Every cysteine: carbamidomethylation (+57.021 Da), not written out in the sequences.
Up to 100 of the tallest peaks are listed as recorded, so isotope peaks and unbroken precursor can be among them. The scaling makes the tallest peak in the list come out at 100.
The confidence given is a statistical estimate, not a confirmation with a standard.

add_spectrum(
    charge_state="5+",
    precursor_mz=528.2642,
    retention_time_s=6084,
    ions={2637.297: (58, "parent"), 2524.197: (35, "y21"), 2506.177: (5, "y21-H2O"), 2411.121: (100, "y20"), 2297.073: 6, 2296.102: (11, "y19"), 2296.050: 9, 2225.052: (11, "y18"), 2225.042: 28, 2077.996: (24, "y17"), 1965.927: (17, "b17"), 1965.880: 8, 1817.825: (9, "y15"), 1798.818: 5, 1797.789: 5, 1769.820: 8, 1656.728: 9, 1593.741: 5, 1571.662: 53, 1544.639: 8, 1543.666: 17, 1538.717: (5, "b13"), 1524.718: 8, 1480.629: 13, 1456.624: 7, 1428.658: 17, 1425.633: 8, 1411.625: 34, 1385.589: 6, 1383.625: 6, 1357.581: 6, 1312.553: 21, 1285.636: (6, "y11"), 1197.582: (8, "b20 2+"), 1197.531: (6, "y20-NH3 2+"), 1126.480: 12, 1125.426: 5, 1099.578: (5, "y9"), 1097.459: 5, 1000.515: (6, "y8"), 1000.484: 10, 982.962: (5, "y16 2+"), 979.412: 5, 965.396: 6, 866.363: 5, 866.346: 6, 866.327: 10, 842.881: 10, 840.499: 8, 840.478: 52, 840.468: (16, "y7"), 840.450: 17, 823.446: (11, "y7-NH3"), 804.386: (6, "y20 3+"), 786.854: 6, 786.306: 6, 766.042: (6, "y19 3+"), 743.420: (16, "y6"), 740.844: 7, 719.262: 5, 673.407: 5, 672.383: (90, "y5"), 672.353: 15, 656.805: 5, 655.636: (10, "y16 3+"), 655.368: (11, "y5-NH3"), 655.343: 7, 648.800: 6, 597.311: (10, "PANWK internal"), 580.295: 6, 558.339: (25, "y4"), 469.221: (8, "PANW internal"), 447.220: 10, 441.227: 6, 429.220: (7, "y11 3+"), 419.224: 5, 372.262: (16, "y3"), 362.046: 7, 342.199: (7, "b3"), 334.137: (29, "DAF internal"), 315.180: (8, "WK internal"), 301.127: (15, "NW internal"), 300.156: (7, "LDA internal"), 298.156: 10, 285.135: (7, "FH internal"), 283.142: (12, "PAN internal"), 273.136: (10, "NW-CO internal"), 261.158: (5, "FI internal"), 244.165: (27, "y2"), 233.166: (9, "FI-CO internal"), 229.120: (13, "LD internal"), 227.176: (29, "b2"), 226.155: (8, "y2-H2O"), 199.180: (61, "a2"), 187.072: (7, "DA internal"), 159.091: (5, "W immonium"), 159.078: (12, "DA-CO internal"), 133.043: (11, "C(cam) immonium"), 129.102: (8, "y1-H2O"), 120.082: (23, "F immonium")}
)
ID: LLDAFIFHEEHGEVCPANWKPK
Probability: 0.99
Could also be: none close
Modified residues: only the fixed ones | Chemical formula: C122H177N31O33S | Theoretical neutral mass: 2636.2846 Da | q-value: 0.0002 | Order not fixed by the main ion series: H8-H11, G12-E13, P21-K22

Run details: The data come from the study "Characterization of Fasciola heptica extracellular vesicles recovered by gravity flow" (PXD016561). The biological material was derived from Fasciola hepatica. Recorded for this sample: material: extracellular vesicles from excretory-secretory products; time: adult stage, 5 h culture; extract: gravity flow dialysis isolation. The proteins were cleaved with trypsin.